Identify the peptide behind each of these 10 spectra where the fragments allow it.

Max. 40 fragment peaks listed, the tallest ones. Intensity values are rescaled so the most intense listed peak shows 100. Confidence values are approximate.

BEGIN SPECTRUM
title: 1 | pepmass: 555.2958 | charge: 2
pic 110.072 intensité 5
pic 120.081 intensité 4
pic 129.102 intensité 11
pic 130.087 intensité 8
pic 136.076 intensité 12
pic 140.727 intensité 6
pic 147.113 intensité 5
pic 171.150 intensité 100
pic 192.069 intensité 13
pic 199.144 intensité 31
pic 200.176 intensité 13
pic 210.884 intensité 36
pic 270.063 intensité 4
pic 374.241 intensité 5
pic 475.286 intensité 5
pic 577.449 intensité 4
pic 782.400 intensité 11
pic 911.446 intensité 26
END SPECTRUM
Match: VVEGSYTNIK
Estimated probability: 99%
Mass error: +0.5 ppm; Explained intensity: 71%; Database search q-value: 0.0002; Protein's organism: Bacillus subtilis; Order not shown by the fragments: G4-Y6, N8-I9
Assignments:
171.150 → a2
199.144 → b2
911.446 → y8
136.076 → immonium Y
129.102 → y1-H2O
782.400 → y7
130.087 → y1-NH3
147.113 → y1
374.241 → y3
475.286 → y4

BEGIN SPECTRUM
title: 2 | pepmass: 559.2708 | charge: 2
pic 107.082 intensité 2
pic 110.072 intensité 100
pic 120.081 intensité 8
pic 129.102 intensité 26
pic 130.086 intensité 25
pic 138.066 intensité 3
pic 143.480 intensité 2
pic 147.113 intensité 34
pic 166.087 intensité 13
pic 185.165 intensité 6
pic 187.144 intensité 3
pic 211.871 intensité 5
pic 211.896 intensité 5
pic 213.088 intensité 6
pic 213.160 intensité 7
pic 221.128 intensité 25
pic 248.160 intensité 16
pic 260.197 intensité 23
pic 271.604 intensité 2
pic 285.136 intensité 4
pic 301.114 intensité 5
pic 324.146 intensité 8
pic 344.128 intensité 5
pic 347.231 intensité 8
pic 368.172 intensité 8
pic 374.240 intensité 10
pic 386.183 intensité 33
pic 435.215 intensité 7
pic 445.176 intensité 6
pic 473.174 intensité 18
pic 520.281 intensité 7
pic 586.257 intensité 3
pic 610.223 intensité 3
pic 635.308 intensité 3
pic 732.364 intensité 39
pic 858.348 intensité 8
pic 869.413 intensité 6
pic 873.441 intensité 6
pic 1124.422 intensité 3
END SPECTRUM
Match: TFHPDMEIK
Estimated probability: 99%
Mass error: -0.3 ppm; Explained intensity: 78%; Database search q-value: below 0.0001; Protein's organism: Bacillus subtilis; Order not shown by the fragments: T1-F2, M6-E7
Assignments:
110.072 → immonium H
732.364 → y6
147.113 → y1
386.183 → b3
129.102 → y1-H2O
221.128 → a2
130.086 → y1-NH3
260.197 → y2
473.174 → int(PDME)
120.081 → immonium F
368.172 → b3-H2O
858.348 → b7
520.281 → y4
435.215 → y7++
213.088 → int(PD)
869.413 → y7
344.128 → int(PDM)
285.136 → int(FH)
635.308 → y5
586.257 → int(PDMEI)

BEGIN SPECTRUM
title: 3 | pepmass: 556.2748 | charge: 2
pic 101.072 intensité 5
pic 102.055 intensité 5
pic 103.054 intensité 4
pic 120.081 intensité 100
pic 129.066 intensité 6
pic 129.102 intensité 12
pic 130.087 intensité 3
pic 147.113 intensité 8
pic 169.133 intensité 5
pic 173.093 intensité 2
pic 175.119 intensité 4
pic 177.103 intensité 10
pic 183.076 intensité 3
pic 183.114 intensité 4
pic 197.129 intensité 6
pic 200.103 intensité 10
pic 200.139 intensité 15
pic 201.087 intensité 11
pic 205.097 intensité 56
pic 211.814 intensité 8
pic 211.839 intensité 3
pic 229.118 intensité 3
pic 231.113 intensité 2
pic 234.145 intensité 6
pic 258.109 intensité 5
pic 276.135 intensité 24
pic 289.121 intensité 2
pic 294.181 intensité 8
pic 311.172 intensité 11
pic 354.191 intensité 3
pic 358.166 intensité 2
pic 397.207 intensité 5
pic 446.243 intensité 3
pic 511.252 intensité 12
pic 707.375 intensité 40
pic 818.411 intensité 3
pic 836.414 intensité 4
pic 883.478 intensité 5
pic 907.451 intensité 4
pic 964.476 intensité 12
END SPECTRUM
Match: FGAEPVNYSK
Estimated probability: 99%
Mass error: +0.4 ppm; Explained intensity: 83%; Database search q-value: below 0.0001; Protein's organism: Bacillus subtilis; Order not shown by the fragments: P5-V6
Assignments:
120.081 → immonium F
205.097 → b2
707.375 → y6
276.135 → b3
964.476 → y9
129.102 → y1-H2O
511.252 → y4
201.087 → int(AE)
311.172 → int(PVN)
177.103 → a2
147.113 → y1
197.129 → int(PV)
234.145 → y2
129.066 → int(GA)
169.133 → int(PV-CO)
101.072 → int(GA-CO)
102.055 → immonium E
258.109 → int(GAE)
397.207 → y3
836.414 → y7
907.451 → y8
818.411 → y7-H2O
183.076 → int(AE-H2O)
354.191 → y6++
130.087 → y1-NH3
173.093 → int(AE-CO)

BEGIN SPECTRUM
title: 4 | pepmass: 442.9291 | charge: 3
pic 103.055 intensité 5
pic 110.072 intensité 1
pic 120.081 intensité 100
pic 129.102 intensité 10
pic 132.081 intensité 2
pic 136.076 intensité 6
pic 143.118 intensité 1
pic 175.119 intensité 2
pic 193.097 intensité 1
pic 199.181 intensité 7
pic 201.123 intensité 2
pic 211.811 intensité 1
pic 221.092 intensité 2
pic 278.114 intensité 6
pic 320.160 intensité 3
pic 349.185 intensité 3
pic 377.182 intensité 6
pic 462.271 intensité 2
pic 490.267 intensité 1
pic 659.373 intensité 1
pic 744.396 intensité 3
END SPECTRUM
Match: LIDLKGENVAVR
Estimated probability: 60%
Also possible: another sequence or form [40%]
Assignments:
199.181 → a2
744.396 → y7
175.119 → y1

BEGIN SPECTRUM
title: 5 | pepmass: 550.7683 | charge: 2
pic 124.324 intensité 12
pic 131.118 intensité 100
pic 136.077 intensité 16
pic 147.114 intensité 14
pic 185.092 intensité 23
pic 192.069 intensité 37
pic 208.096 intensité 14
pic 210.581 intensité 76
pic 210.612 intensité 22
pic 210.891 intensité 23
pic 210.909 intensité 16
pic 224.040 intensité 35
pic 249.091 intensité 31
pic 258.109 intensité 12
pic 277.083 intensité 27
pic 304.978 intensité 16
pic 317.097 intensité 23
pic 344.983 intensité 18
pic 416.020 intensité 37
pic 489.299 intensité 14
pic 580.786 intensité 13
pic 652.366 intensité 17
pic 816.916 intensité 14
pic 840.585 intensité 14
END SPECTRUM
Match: M(ox)ETAYGLTAK
Estimated probability: 90%
Mass error: +0.1 ppm; Explained intensity: 19%; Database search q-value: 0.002; Protein's organism: Bacillus subtilis; Order not shown by the fragments: M1-E2, T3-A4, G6-A9
Assignments:
249.091 → a2
277.083 → b2
652.366 → y6
136.077 → immonium Y
147.114 → y1
489.299 → y5

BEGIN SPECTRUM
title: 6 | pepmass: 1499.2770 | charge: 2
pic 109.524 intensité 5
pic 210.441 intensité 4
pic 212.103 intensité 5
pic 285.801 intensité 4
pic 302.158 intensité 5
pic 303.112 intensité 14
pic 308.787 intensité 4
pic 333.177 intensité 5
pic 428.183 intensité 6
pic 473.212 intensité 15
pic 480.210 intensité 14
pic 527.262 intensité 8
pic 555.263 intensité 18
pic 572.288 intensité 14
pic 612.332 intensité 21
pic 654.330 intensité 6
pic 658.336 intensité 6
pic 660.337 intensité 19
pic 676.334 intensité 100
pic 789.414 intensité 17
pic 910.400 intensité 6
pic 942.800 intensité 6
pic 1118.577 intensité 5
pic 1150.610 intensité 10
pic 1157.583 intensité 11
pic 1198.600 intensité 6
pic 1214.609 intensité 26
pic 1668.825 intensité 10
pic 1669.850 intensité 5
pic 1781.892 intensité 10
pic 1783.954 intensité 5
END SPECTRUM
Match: GNMVAVVTDGTAVLGLGNIGPEAALPVM(ox)EGK with an M+1 precursor
Estimated probability: 90%
Explained intensity: 71%; Order not shown by the fragments: G1-M3, V4-A5, V7-N18, P21-A24, P26-V27, E29-K31
Assignments:
676.334 → y6
1214.609 → y12
612.332 → y6-CH4SO
555.263 → b6-NH3
789.414 → y7
473.212 → b5
303.112 → b3
480.210 → y4
572.288 → b6
1157.583 → y11
1150.610 → y12-CH4SO
654.330 → b7-NH3
1669.850 → b18
333.177 → y3

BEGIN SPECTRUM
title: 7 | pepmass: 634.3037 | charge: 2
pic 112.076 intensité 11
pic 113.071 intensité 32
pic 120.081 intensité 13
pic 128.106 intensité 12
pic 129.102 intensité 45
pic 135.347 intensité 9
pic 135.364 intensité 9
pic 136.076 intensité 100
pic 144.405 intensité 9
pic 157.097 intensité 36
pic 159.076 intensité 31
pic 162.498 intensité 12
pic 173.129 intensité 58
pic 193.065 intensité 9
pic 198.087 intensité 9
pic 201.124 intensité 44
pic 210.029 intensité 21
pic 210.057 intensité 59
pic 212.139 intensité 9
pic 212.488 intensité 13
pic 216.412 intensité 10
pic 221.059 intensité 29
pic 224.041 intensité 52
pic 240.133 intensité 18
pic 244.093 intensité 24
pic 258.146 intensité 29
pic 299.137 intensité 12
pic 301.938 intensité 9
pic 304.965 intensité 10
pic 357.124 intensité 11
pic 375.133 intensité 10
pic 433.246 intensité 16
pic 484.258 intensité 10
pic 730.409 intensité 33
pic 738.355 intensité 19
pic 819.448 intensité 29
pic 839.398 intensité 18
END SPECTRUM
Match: QDMYPLSSAQK
Estimated probability: 90%
Mass error: +1.1 ppm; Explained intensity: 30%; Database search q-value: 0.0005; Protein's organism: Bacillus subtilis; Order not shown by the fragments: Q1-D2, P5-S7, S8-K11
Assignments:
136.076 → immonium Y
129.102 → y1-H2O
730.409 → y7
258.146 → y2-NH3
244.093 → b2
433.246 → y4
357.124 → b3-H2O
375.133 → b3

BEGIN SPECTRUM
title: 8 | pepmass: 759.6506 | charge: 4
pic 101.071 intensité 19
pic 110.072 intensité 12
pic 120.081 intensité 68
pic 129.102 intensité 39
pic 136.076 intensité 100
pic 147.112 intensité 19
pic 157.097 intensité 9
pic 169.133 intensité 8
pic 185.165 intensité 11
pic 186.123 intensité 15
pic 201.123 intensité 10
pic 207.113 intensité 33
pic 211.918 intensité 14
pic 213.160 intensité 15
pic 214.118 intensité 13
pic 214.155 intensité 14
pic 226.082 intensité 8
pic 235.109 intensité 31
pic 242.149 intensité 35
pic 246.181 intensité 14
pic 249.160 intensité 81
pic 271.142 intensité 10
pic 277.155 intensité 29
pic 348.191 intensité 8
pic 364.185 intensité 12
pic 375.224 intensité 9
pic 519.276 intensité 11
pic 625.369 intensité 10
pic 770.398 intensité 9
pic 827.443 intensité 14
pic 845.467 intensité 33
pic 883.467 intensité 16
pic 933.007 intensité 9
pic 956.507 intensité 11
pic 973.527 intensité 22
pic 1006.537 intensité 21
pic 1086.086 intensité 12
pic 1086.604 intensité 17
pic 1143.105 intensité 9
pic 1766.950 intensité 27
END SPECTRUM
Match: LYSFLQNGTFVLLSLRQEADDHIEVK
Estimated probability: 90%
Mass error: -1.0 ppm; Explained intensity: 73%; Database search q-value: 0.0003; Protein's organism: Bacillus subtilis; Order not shown by the fragments: L1-Y2, F4-T9, S14-D21, H22-I23
Assignments:
136.076 → immonium Y
249.160 → a2
120.081 → immonium F
129.102 → y1-H2O
242.149 → int(LQ)
207.113 → int(SF-CO)
235.109 → int(SF)
277.155 → b2
1006.537 → y17++
147.112 → y1
101.071 → immonium Q
883.467 → y15++
213.160 → int(VL)
246.181 → y2
214.155 → int(LQ-CO)
110.072 → immonium H
364.185 → b3
185.165 → int(VL-CO)
625.369 → y5
201.123 → int(LS)
770.398 → y13++
375.224 → y3
933.007 → y16++
348.191 → int(SFL)

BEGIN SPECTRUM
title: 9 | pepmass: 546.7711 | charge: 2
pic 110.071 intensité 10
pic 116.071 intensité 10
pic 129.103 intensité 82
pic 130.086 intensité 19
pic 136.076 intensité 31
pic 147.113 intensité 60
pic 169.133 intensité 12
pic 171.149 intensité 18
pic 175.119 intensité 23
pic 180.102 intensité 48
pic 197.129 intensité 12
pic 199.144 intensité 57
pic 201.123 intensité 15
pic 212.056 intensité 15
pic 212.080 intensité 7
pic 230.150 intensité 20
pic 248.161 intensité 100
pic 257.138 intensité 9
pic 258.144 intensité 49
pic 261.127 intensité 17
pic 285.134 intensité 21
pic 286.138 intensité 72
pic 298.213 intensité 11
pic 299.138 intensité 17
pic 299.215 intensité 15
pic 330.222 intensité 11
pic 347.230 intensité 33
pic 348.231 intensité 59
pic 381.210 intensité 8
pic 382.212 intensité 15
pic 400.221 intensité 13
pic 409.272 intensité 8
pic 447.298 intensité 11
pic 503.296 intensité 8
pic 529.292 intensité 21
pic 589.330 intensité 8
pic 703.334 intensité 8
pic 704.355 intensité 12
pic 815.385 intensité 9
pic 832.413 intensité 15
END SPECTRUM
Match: IM(ox)QDSQVQK
Estimated probability: 99%
Mass error: -0.4 ppm; Explained intensity: 29%; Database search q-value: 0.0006; Protein's organism: Bacillus subtilis; Order not shown by the fragments: I1-M2, S5-Q8
Assignments:
129.103 → y1-H2O
147.113 → y1
258.144 → y2-NH3
130.086 → y1-NH3
261.127 → b2
832.413 → y7
704.355 → y6
197.129 → b2-CH4SO
815.385 → y7-NH3
589.330 → y5

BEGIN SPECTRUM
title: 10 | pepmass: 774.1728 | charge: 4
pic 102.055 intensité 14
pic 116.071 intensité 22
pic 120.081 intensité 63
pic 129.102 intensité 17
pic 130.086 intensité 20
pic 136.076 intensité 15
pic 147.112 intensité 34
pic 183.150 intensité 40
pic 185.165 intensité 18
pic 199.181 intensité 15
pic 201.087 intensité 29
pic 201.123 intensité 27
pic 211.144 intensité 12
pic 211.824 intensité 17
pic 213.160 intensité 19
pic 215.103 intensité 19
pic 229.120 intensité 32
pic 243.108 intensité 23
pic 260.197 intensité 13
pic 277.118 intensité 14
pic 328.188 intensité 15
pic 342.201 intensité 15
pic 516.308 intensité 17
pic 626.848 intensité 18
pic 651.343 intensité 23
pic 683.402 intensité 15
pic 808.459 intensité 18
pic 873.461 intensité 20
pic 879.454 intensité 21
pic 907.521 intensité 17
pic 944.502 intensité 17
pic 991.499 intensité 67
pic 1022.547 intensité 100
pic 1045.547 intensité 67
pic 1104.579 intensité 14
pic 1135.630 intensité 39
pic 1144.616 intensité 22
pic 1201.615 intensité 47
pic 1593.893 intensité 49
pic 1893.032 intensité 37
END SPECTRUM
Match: RIRDIADAVELLIDLADPIGDSLETIEK
Estimated probability: 90%
Mass error: +0.5 ppm; Explained intensity: 32%; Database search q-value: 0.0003; Protein's organism: Bacillus subtilis; Order not shown by the fragments: R1-L11, I13-D14, L15-D17, G20-E27
Assignments:
991.499 → y9
1593.893 → b14
1201.615 → y11
1893.032 → b17
147.112 → y1
130.086 → y1-NH3
626.848 → b11++
129.102 → y1-H2O
683.402 → b12++
342.201 → int(VEL)
1104.579 → y10
102.055 → immonium E

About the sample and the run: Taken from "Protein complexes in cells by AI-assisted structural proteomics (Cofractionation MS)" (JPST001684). Source organism: Bacillus subtilis subsp. subtilis str. 168. Proteins were digested with trypsin. Mass spectrometer: Q Exactive.